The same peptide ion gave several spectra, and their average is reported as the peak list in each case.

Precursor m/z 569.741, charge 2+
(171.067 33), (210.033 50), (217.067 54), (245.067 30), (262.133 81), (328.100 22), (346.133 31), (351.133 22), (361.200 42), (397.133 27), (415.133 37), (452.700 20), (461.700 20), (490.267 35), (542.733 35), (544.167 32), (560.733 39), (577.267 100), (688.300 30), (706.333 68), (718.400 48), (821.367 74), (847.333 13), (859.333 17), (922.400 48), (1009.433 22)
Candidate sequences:
#1 ESTDESEVDK	high
Mods: none; Chemical formula: C44H71N11O24; Theoretical neutral mass: 1137.4673 Da; Intensity explained: 65%; Cleavages seen: 8 of 9; Protein match: Leucine-rich repeat-containing protein 7 (Lrrc7, P70587); Organism: Rattus norvegicus
Identified fragments:
* 262.13 = y2
* 361.20 = y3
* 415.13 = b4-H2O
* 452.70 = y8-H2O++
* 461.70 = y8++
* 490.27 = y4
* 544.17 = b5-H2O
* 560.73 = prec-H2O++
* 577.27 = y5
* 688.30 = y6-H2O
* 706.33 = y6
* 821.37 = y7
* 859.33 = b8-H2O
* 922.40 = y8
* 1009.43 = y9

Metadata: The sample was prepared from Rattus norvegicus. Fragmented by CID.